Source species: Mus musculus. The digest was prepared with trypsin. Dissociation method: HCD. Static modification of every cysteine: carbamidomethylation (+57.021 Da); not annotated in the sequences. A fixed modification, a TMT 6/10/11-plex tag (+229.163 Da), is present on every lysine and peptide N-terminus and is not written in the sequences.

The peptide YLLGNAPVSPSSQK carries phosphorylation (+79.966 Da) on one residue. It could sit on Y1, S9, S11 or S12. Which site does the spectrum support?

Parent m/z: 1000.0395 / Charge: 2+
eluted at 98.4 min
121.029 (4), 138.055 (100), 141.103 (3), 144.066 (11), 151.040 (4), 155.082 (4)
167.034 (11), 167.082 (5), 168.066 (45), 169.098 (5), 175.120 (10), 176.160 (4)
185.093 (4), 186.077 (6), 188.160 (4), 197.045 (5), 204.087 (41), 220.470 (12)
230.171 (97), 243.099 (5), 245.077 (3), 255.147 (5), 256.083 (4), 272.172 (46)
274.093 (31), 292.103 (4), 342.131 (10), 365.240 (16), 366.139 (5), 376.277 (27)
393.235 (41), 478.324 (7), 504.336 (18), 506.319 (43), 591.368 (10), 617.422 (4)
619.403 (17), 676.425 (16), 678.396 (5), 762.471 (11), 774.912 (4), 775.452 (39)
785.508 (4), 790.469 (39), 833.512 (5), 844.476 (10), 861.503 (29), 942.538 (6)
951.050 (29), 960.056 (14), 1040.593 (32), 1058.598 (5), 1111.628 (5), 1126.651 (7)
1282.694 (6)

Result: site S9, YLLGNAPVS[+79.9663]PSSQK. Putting the modification on S9 matches y_4 at 678.396 and y_5 at 775.452; putting it on S11 does not. S9 accounts for y_3 at 591.368, y_4 at 678.396 and y_5 at 775.452, which S12 cannot do. The signal assigned to b_1 at 393.235, b_2 at 506.319 and b_5 at 790.469 is compatible with S9 and not with Y1.

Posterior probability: 99%
Fragment annotation: 141.103 [AP-CO internal], 167.082 [PS-H2O internal], 169.098 [AP internal], 185.093 [PS internal], 230.171 [intact tag], 365.240 [a_1], 376.277 [y_1], 393.235 [b_1], 478.324 [a_2], 504.336 [y_2], 506.319 [b_2], 591.368 [y_3], 619.403 [b_3], 676.425 [b_4], 678.396 [y_4], 762.471 [a_5], 775.452 [y_5], 790.469 [b_5], 833.512 [a_6], 844.476 [b_6-NH3], 861.503 [b_6], 951.050 [precursor-H3PO4^2], 1040.593 [b_8-NH3], 1111.628 [y_9-H3PO4], 1126.651 [b_9-H3PO4], 1282.694 [y_11-H3PO4]